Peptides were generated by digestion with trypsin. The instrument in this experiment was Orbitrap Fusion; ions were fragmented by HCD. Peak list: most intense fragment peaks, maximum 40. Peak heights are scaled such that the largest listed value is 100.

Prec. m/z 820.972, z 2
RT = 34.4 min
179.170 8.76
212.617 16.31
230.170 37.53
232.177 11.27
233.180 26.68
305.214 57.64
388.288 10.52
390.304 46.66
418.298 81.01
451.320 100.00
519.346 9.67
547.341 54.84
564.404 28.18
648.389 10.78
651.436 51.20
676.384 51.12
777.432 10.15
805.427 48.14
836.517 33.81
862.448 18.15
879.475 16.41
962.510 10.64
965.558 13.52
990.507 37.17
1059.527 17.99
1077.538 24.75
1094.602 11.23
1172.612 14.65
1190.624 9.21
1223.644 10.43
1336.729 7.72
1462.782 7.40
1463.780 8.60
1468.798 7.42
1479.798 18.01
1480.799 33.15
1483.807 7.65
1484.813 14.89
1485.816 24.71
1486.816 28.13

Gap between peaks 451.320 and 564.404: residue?
Subtraction gives 113.084, which matches the residue mass of leucine or isoleucine (L/I) (113.084).

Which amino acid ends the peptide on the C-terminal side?
K = lysine.

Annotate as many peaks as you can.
[(451.320, "y1"), (564.404, "y2"), (651.436, "y3"), (836.517, "y5"), (965.558, "y6"), (1094.602, "y7"), (1223.644, "y8"), (418.298, "b1"), (547.341, "b2"), (676.384, "b3"), (805.427, "b4"), (862.448, "b5"), (990.507, "b6"), (1077.538, "b7"), (1190.624, "b8"), (1059.527, "b7-H2O"), (1172.612, "b8-H2O"), (390.304, "a1"), (519.346, "a2"), (648.389, "a3"), (777.432, "a4"), (962.510, "a6"), (305.214, "whole tag")]

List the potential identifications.
(+304.21)-LEEEGQSLK(+304.21)
Confidence: 0.99

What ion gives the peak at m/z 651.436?
Peak at m/z 651.436, assigned y3: the last 3 residues (SLK), charge 1+.

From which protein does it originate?
Glial fibrillary acidic protein (Gfap, P47819), residues 329 to 337.

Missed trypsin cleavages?
None were missed.

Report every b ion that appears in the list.
b1, b2, b3, b4, b5, b6, b7 and b8.